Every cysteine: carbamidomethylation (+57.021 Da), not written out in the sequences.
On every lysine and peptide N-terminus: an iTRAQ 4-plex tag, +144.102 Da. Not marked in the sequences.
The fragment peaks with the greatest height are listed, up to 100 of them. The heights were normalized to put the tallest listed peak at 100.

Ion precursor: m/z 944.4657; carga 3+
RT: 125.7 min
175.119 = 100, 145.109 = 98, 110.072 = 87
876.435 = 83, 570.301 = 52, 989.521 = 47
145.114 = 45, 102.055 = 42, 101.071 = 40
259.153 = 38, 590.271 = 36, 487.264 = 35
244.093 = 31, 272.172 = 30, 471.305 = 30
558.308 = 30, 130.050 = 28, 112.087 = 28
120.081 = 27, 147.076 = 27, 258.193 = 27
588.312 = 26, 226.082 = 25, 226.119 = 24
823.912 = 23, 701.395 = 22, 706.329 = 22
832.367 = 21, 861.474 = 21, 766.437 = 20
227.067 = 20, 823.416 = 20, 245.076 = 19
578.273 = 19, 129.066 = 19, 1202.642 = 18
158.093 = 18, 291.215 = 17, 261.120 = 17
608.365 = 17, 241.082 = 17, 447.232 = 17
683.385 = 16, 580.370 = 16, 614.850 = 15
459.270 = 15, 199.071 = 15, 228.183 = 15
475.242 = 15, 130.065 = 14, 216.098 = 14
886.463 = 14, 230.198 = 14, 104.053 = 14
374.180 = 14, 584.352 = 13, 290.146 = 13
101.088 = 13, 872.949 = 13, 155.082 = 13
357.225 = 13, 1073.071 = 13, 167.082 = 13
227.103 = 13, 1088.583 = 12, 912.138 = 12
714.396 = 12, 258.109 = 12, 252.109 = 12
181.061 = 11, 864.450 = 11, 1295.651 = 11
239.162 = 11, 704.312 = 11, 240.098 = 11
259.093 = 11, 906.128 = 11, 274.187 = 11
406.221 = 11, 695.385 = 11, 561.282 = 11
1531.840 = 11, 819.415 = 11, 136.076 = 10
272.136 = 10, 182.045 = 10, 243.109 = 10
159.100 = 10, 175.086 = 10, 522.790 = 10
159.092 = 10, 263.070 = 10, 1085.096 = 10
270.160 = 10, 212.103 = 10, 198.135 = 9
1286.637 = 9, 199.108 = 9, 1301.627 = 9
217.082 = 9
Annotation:
y1: 175.119
y4: 447.232
y5: 578.273
y6: 706.329
y7: 819.415
y8: 876.435
y9: 989.521
y10: 1088.583
y11: 1202.642
y13: 1531.840
y13^2: 766.437
b1: 259.153
b2: 406.221
y1-NH3: 158.093
y2-NH3: 272.136
y15-NH3^2: 886.463
b3-H3PO4: 475.242
b4-H3PO4: 590.271
b5-H3PO4: 704.312
b6-H3PO4: 832.367
b12-H3PO4^2: 823.416
b13-H3PO4^2: 872.949
internal EGK: 459.270
immonium Q: 101.071
immonium E: 102.055
immonium M: 104.053
immonium R-NH3: 112.087
immonium F: 120.081
intact tag: 145.109
b12-H3PO4^2 isotope: 823.912
Top hit: NFS[+79.9663]DNQLQEGKNVIGLQMGTNR
Probability: 99%
Other candidates: none
PTMs: phosphorylation on S3
Chemical formula: C110[13C]6H192N35[15N]2O41PS
Precursor error: +2.7 ppm
Cleavages seen: 12 of 21
Organism: Mus musculus
Neutral mass: 2830.375 Da
Residues the ladder does not order: S3-E9, G10-K11, G19-N21

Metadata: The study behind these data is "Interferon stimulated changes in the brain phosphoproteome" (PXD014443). This one is from Mus musculus. Experimental condition: material: primary astrocytes; extract: singly phosphorylated peptides; fraction: 2. The digest was prepared with trypsin. Acquired on Q Exactive.